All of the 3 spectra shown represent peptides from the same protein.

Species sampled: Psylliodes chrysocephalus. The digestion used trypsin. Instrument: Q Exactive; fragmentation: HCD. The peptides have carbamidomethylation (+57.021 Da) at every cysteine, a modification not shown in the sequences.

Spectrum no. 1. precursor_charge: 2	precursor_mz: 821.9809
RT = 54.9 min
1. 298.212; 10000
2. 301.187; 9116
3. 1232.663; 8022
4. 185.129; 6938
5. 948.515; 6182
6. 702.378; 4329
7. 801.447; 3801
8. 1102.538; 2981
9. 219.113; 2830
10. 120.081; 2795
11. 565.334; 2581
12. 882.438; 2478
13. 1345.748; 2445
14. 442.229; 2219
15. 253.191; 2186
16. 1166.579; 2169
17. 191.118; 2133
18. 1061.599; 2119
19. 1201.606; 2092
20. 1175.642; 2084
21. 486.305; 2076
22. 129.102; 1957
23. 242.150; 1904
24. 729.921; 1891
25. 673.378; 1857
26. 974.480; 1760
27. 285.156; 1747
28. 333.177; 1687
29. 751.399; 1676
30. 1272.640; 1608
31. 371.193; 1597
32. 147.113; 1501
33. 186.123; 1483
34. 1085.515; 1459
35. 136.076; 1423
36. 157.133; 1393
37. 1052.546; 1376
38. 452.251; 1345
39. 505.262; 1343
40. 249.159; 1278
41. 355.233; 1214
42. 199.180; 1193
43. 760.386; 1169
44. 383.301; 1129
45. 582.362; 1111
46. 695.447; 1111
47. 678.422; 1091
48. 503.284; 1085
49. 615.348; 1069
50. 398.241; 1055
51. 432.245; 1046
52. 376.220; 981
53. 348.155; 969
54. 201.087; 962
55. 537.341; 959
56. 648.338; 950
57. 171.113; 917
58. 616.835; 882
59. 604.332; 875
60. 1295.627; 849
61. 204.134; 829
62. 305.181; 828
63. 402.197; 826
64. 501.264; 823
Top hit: LALLGNLFVSEGKPGK [99%]
Assignments:
* 298.212 = b3
* 301.187 = y3
* 1232.663 = y12
* 185.129 = b2
* 948.515 = y9
* 702.378 = y7
* 801.447 = y8
* 120.081 = imm(F)
* 565.334 = b6-NH3
* 1345.748 = y13
* 1061.599 = y10
* 1175.642 = y11
* 486.305 = y5
* 129.102 = y1-H2O
* 729.921 = y14++
* 673.378 = y13++
* 285.156 = int LGN
* 147.113 = y1
* 186.123 = y2-H2O
* 157.133 = a2
* 355.233 = int ALLG
* 582.362 = b6
* 695.447 = b7
* 678.422 = b7-NH3
* 615.348 = y6
* 398.241 = int LLGN
* 171.113 = int LG
* 616.835 = y12++
* 204.134 = y2
* 402.197 = int SEGK
Probably co-isolated: AGLEAVQDVEQAVADK/2 at m/z 821.92, with b3 242.150, y3 333.177, b4 371.193, y4 432.245, b5 442.229, y5 503.284, y7 760.386, y9 974.480, y10 1102.538, y11 1201.606, y12 1272.640

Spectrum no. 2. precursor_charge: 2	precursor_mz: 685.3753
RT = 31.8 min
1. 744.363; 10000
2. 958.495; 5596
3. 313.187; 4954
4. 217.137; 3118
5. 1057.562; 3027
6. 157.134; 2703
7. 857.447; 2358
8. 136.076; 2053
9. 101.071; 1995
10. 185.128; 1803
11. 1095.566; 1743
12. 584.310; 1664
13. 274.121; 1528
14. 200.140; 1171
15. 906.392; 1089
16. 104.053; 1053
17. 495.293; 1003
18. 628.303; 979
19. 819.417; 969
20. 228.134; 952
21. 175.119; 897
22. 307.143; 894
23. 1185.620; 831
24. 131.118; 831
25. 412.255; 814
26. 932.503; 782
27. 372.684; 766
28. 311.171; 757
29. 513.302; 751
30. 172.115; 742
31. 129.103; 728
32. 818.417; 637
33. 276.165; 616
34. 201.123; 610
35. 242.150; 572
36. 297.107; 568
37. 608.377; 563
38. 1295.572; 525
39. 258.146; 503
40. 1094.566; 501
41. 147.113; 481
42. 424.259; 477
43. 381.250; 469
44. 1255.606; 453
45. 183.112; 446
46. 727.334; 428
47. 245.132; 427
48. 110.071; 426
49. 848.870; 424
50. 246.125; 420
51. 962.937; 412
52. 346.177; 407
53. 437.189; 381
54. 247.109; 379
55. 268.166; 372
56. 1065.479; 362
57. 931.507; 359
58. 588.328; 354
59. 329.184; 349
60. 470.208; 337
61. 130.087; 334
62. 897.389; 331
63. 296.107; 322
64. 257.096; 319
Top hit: AIQVTLPQNETR [99%]
Assignments:
* 744.363 = y6
* 958.495 = y8
* 313.187 = b3
* 1057.562 = y9
* 157.134 = a2
* 857.447 = y7
* 101.071 = imm(Q)
* 185.128 = b2
* 584.310 = y10-H2O++
* 200.140 = int QV-CO
* 495.293 = b5-H2O
* 228.134 = int QV
* 175.119 = y1
* 1185.620 = y10
* 412.255 = b4
* 372.684 = y6++
* 311.171 = int QVT-H2O
* 513.302 = b5
* 276.165 = y2
* 201.123 = int VT
* 242.150 = int IQ
* 608.377 = b6-H2O
* 183.112 = int VT-H2O
* 727.334 = y6-NH3
* 329.184 = int QVT

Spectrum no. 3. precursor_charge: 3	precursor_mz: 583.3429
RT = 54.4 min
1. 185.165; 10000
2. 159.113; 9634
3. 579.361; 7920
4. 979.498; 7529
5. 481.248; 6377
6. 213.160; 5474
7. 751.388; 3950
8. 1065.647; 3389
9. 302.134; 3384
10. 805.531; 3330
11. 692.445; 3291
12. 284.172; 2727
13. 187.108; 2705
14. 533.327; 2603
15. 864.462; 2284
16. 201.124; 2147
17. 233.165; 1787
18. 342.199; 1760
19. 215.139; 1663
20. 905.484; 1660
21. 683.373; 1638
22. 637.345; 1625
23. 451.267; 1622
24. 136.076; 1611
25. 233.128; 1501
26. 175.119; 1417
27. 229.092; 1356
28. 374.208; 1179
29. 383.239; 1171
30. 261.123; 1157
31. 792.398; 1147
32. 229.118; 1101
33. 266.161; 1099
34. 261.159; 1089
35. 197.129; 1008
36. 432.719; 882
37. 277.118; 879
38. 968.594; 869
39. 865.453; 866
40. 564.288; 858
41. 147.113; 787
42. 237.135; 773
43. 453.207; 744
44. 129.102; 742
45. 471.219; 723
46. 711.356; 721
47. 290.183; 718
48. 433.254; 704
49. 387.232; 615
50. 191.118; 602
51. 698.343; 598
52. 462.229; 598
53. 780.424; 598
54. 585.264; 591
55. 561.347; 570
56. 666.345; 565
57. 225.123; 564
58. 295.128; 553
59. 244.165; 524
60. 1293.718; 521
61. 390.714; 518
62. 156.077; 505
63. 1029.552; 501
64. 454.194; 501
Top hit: IVELGGNPYLLPVVHK [99%]
Assignments:
* 185.165 = a2
* 579.361 = y5
* 213.160 = b2
* 1065.647 = y9
* 805.531 = y7
* 692.445 = y6
* 284.172 = y2
* 533.327 = y9++
* 342.199 = b3
* 683.373 = b7
* 136.076 = imm(Y)
* 229.092 = int GGN
* 374.208 = int PYL
* 383.239 = y3
* 266.161 = y2-H2O
* 968.594 = y8
* 147.113 = y1
* 129.102 = y1-H2O
* 290.183 = y5++
* 433.254 = int PVVH
* 780.424 = b8
* 666.345 = b7-NH3
* 1293.718 = y12
Probably co-isolated: SVDINWYLR/2 at m/z 583.30, with y1 175.119, b2 187.108, b3 302.134, y3 451.267, y4 637.345, y5 751.388, y7 979.498

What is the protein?
DUF1907 domain-containing protein (PSYICH_LOCUS12050, A0A9P0D0Y3).

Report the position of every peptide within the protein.
IVELGGNPYLLPVVHK (84-99), AIQVTLPQNETR (164-175), LALLGNLFVSEGKPGK (176-191).

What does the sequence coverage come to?
13% coverage, from 44 of 336 residues.